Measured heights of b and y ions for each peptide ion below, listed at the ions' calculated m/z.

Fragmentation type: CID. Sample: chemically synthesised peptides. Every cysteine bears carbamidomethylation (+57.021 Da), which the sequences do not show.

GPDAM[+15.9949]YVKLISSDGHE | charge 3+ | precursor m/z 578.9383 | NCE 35
BEGIN PEAKS
229.088;0.003 y4^2
270.108;0.030 b3
272.604;0.003 y5^2
285.119;0.011 y2
316.120;0.018 y6^2
341.146;0.018 b4
342.141;0.057 y3
372.662;0.014 y7^2
429.204;0.010 y8^2
439.707;0.014 b8^2
457.168;0.065 y4
488.181;0.045 b5
493.251;0.082 y9^2
496.250;0.122 b9^2
542.785;0.061 y10^2
544.200;0.212 y5
552.792;0.323 b10^2
596.308;0.055 b11^2
624.317;0.088 y11^2
631.232;1.000 y6
639.824;0.023 b12^2
651.244;0.025 b6
697.337;0.148 b13^2
697.835;0.148 y12^2
733.353;0.168 y13^2
744.316;0.156 y7
750.313;0.126 b7
790.867;0.333 y14^2
794.377;0.107 b15^2
839.393;0.015 y15^2
857.400;0.058 y8
878.408;0.044 b8
985.495;0.009 y9
991.492;0.123 b9
1084.563;0.001 y10
1104.576;0.018 b10
1191.608;0.001 b11
1247.627;0.001 y11
1278.640;0.001 b12
END PEAKS

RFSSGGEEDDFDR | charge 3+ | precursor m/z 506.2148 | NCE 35
BEGIN PEAKS
145.577;0.006 y2^2
175.119;0.059 y1
196.108;0.001 b3^2
219.111;0.013 y3^2
268.135;0.006 b5^2
276.624;0.032 y4^2
290.146;0.197 y2
296.646;0.047 b6^2
304.177;0.056 b2
361.167;0.585 b7^2
391.209;0.073 b3
398.659;0.464 y6^2
437.214;0.465 y3
463.180;0.091 y7^2
478.241;0.135 b4
483.202;0.594 b9^2
491.691;0.057 y8^2
520.202;0.030 y9^2
535.262;0.246 b5
540.715;0.408 b10^2
552.241;0.480 y4
563.718;0.020 y10^2
592.284;0.249 b6
607.234;0.013 y11^2
614.249;0.182 b11^2
667.268;1.000 y5
671.763;0.147 b12^2
680.768;0.006 y12^2
721.326;0.513 b7
796.311;0.360 y6
850.369;0.100 b8
925.353;0.008 y7
965.396;0.009 b9
982.375;0.001 y8
1039.396;0.001 y9
1080.423;0.008 b10
1126.428;0.001 y10
END PEAKS

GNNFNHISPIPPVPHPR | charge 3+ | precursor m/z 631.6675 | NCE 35
BEGIN PEAKS
205.119;0.001 y3^2
253.645;0.018 y4^2
272.172;0.012 y2
286.115;0.001 b3
303.180;0.004 y5^2
342.646;0.001 b6^2
351.706;0.025 y6^2
400.232;1.000 y7^2
409.231;0.003 y3
433.183;0.001 b4
442.704;0.003 b8^2
491.230;0.041 b9^2
505.301;0.024 y9^2
506.283;0.097 y4
547.773;0.252 b10^2
548.817;0.047 y10^2
596.299;0.149 b11^2
605.352;0.031 y5
605.359;0.031 y11^2
644.825;0.003 b12^2
684.285;0.002 b6
694.359;0.045 b13^2
702.405;0.121 y6
730.910;0.006 y13^2
797.369;0.009 b7
799.457;0.232 y7
804.444;0.006 y14^2
811.415;0.017 b15^2
859.942;0.002 b16^2
861.465;0.006 y15^2
884.401;0.026 b8
912.541;0.002 y8
918.487;0.001 y16^2
981.454;0.002 b9
1009.594;0.003 y9
1094.538;0.438 b10
1096.626;0.074 y10
1191.591;0.001 b11
1387.712;0.003 b13
END PEAKS

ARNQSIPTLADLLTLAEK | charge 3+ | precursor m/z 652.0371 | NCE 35
BEGIN PEAKS
228.146;0.006 b2
276.155;0.060 y2
279.143;0.008 b5^2
281.166;0.001 y5^2
335.685;0.049 b6^2
337.708;0.003 y6^2
342.188;0.004 b3
347.193;0.178 y3
384.212;0.011 b7^2
394.250;0.004 y7^2
434.735;0.035 b8^2
451.763;0.004 y8^2
460.277;0.243 y4
470.247;0.059 b4
487.282;0.029 y9^2
491.277;0.095 b9^2
526.796;0.145 b10^2
543.824;0.060 y10^2
557.279;0.057 b5
561.324;0.510 y5
584.309;0.144 b11^2
594.348;0.012 y11^2
640.852;0.393 b12^2
642.874;1.000 y12^2
670.363;0.716 b6
674.408;0.409 y6
697.394;0.372 b13^2
699.416;0.018 y13^2
742.932;0.007 y14^2
747.917;0.275 b14^2
767.416;0.006 b7
787.492;0.141 y7
804.459;0.161 b15^2
839.978;0.150 b16^2
868.464;0.092 b8
902.519;0.291 y8
904.499;0.243 b17^2
942.033;0.005 y17^2
973.556;0.237 y9
981.548;0.019 b9
1052.585;0.012 b10
1086.641;0.025 y10
1167.612;0.013 b11
1187.688;0.009 y11
1280.696;0.005 b12
1284.741;0.089 y12
END PEAKS

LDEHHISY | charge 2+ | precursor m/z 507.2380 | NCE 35
BEGIN PEAKS
182.081;0.206 y1
229.118;0.113 b2
248.114;0.001 b4^2
260.132;0.001 y4^2
269.113;0.437 y2
316.643;0.010 b5^2
358.161;0.025 b3
373.185;0.095 b6^2
382.197;0.055 y3
393.182;0.130 y6^2
416.701;1.000 b7^2
450.696;0.153 y7^2
495.220;0.042 b4
519.256;0.058 y4
632.279;0.242 b5
656.315;0.101 y5
745.363;0.638 b6
785.358;0.133 y6
832.395;0.188 b7
900.385;0.066 y7
END PEAKS

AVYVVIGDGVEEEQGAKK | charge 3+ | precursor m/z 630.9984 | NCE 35
BEGIN PEAKS
202.137;0.002 y4^2
266.166;0.002 y5^2
275.208;0.004 y2
330.687;0.002 y6^2
334.176;0.125 b3
346.245;0.002 y3
395.209;0.002 y7^2
403.266;0.003 y4
433.245;0.162 b4
459.730;0.007 y8^2
509.264;0.011 y9^2
531.325;0.012 y5
532.313;0.179 b5
537.775;0.057 y10^2
595.288;0.096 y11^2
623.799;0.459 y12^2
645.397;0.134 b6
660.367;0.005 y6
680.341;0.300 y13^2
702.419;0.041 b7
729.875;1.000 y14^2
779.410;0.571 y15^2
789.410;0.009 y7
817.445;0.016 b8
872.941;0.013 b17^2
874.467;0.003 b9
918.453;0.003 y8
973.535;0.002 b10
1017.521;0.002 y9
1074.543;0.003 y10
1102.578;0.002 b11
1231.620;0.001 b12
1360.663;0.001 b13
END PEAKS

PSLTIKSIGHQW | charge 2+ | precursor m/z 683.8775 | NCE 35
BEGIN PEAKS
205.097;0.006 y1
298.176;0.084 b3
333.156;0.140 y2
364.180;0.010 y6^2
364.221;0.010 b7^2
399.224;0.161 b4
420.763;0.003 b8^2
428.227;0.009 y7^2
449.274;0.009 b9^2
470.215;0.122 y3
484.769;0.077 y8^2
512.308;0.205 b5
517.803;0.153 b10^2
527.236;0.353 y4
535.293;0.053 y9^2
581.833;1.000 b11^2
591.835;0.326 y10^2
635.351;0.133 y11^2
640.320;0.392 y5
640.403;0.392 b6
727.352;0.591 y6
727.435;0.591 b7
840.519;0.247 b8
855.447;0.742 y7
897.540;0.170 b9
968.531;0.316 y8
1034.599;0.754 b10
1069.579;0.299 y9
1162.658;0.022 b11
1182.663;0.063 y10
1269.695;0.035 y11
END PEAKS

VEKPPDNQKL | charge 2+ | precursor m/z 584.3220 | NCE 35
BEGIN PEAKS
229.118;0.075 b2
260.197;0.024 y2
357.213;0.053 b3
388.255;0.007 y3
454.266;0.016 b4
454.727;0.018 b8^2
470.267;0.496 y8^2
502.298;0.115 y4
518.775;0.244 b9^2
534.788;0.087 y9^2
617.325;0.025 y5
666.346;0.135 b6
714.378;0.072 y6
780.389;0.005 b7
811.431;1.000 y7
908.447;0.033 b8
939.526;0.098 y8
1036.542;0.010 b9
1068.568;0.013 y9
END PEAKS

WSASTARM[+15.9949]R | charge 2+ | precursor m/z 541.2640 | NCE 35
BEGIN PEAKS
175.119;0.068 y1
274.119;0.079 b2
322.154;0.047 y2
345.156;0.040 b3
369.190;0.036 y6^2
404.708;0.109 y7^2
432.188;0.029 b4
448.224;0.041 y8^2
454.208;0.013 b8^2
478.255;0.017 y3
533.235;1.000 b5
549.293;0.023 y4
604.273;0.012 b6
650.340;0.016 y5
737.372;0.030 y6
760.374;0.100 b7
808.409;0.019 y7
895.441;0.013 y8
907.409;0.125 b8
END PEAKS

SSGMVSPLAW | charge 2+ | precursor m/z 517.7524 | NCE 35
BEGIN PEAKS
175.071;0.122 b2
205.097;0.603 y1
232.093;0.026 b3
276.134;0.258 y2
363.133;0.095 b4
389.218;0.068 y3
462.202;0.189 b5
486.271;0.309 y4
549.234;0.046 b6
573.303;0.092 y5
646.286;0.084 b7
672.372;0.207 y6
759.371;0.261 b8
803.412;0.104 y7
830.408;1.000 b9
860.433;0.521 y8
947.466;0.038 y9
END PEAKS

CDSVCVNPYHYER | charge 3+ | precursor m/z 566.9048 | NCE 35
BEGIN PEAKS
175.119;0.016 y1
234.116;0.007 y3^2
276.065;0.168 b2
302.646;0.027 y4^2
304.162;0.062 y2
363.097;0.108 b3
384.177;0.009 y5^2
432.704;0.225 y6^2
462.165;0.053 b4
467.225;0.080 y3
489.725;0.224 y7^2
539.259;0.249 y8^2
604.284;0.164 y4
616.745;0.009 b10^2
619.275;1.000 y9^2
622.196;0.054 b5
668.809;0.356 y10^2
698.276;0.003 b11^2
712.325;0.972 y11^2
721.264;0.025 b6
762.798;0.025 b12^2
767.347;0.023 y5
769.838;0.137 y12^2
835.307;0.046 b7
864.400;0.160 y6
932.360;0.013 b8
978.443;0.061 y7
1077.511;0.015 y8
1237.542;0.003 y9
END PEAKS

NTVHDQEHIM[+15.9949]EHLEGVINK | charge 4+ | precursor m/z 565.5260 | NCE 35
BEGIN PEAKS
216.098;0.047 b2
237.158;0.011 y4^2
261.156;0.022 y2
284.130;0.001 b5^2
315.166;0.017 b3
321.142;0.002 b8^3
330.190;0.002 y6^2
348.159;0.003 b6^2
374.240;0.022 y3
386.732;0.049 y7^2
395.869;0.007 y10^3
412.680;0.003 b7^2
450.863;0.006 b11^3
452.225;0.031 b4
455.261;0.018 y8^2
473.308;0.024 y4
479.250;0.045 y12^3
481.210;0.068 b8^2
496.549;0.029 b12^3
519.783;0.016 y9^2
522.264;0.017 y13^3
530.330;0.132 y5
534.244;0.046 b13^3
537.752;0.145 b9^2
567.252;0.001 b5
577.258;0.050 b14^3
593.300;0.038 y10^2
596.265;0.071 b15^3
603.293;0.064 y15^3
611.269;0.007 b10^2
629.288;0.054 b16^3
649.842;1.000 y11^2
659.372;0.103 y6
682.002;0.439 y17^3
695.311;0.011 b6
704.997;0.080 b18^3
715.685;0.066 y18^3
718.372;0.029 y12^2
744.320;0.145 b12^2
772.456;0.040 y7
782.893;0.008 y13^2
800.862;0.010 b13^2
824.353;0.010 b7
846.922;0.012 y14^2
865.384;0.008 b14^2
893.894;0.012 b15^2
904.436;0.046 y15^2
909.515;0.009 y8
943.429;0.048 b16^2
961.412;0.004 b8
972.965;0.005 y16^2
999.971;0.018 b17^2
1022.499;0.003 y17^2
1038.558;0.003 y9
1074.496;0.003 b9
1185.593;0.001 y10
1221.532;0.001 b10
1298.677;0.001 y11
1350.574;0.002 b11
1435.736;0.001 y12
END PEAKS